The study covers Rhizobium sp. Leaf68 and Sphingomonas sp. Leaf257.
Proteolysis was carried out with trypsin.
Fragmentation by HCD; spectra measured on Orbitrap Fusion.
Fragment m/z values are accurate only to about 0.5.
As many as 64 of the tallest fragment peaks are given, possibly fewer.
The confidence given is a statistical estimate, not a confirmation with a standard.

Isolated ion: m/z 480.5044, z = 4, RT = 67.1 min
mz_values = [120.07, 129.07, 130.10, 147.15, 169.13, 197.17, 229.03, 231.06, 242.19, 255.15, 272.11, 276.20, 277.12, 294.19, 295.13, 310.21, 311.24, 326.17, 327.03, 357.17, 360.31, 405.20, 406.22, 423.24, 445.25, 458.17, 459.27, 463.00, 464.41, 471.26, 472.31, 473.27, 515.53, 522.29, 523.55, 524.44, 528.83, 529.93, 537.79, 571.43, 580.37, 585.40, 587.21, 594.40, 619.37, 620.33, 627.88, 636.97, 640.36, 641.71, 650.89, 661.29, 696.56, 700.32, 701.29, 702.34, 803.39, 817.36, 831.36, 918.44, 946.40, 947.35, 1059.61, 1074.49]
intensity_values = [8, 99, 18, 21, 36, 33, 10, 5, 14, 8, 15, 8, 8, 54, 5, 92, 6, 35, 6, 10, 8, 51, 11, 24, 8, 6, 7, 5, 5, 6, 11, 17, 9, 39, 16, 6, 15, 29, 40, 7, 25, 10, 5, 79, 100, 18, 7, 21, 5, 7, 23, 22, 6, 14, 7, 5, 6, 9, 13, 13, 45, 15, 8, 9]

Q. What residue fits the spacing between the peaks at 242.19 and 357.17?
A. That is a gap of 114.98, so it matches aspartate (D) (residue mass 115.03).

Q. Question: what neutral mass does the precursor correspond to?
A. 1917.988 Da, from (m/z − 1.00728) × 4.

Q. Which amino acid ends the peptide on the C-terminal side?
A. Lysine, written K.

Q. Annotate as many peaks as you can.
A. 147.15 y1, 294.19 y2, 423.24 y3, 522.29 y4, 619.37 y5, 310.21 y5++, 242.19 b2, 357.17 b3, 529.93 b9++, 594.40 b10++, 129.07 y1-H2O, 276.20 y2-H2O, 277.12 y2-NH3, 405.20 y3-H2O, 471.26 b4-NH3, 585.40 b10-H2O++, 650.89 b11++ or y11-H2O++, 120.07 Imm-F, 620.33 y5 iso1

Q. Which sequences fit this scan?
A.
#1 IKDMLDRGEELPVEFK	high